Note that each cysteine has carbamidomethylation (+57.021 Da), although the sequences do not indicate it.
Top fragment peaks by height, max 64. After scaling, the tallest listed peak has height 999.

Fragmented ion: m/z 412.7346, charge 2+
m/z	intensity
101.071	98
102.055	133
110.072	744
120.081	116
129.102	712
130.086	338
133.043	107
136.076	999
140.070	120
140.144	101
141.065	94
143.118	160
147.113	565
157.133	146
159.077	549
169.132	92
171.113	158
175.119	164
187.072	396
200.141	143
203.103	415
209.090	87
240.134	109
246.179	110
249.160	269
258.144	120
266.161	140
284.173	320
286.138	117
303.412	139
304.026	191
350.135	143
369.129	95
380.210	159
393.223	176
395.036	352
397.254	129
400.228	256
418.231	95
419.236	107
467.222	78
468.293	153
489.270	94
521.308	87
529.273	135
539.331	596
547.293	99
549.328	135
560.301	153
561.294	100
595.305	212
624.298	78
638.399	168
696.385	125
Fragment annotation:
- imm(H), 110.072
- y1-H2O, 129.102
- y1-NH3, 130.086
- y1, 147.113
- a2, 159.077
- b2, 187.072
- a3, 258.144
- y2-H2O, 266.161
- y2, 284.173
- b3, 286.138
- internal AAIH, 393.223
- y3, 397.254
- y4, 468.293
- y5, 539.331
- y6, 638.399
Possible sequences:
- DAVAAIHK (near certain)
Modifications: none
Chemical formula: C36H61N11O11
Calculated mass: 823.4552 Da
Error: -0.7 ppm
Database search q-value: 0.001
Measured neutral mass: 823.455 Da
Residues whose order the peaks leave open: D1-A2

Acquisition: Protease used: trypsin. Run on Q Exactive, fragmented with HCD.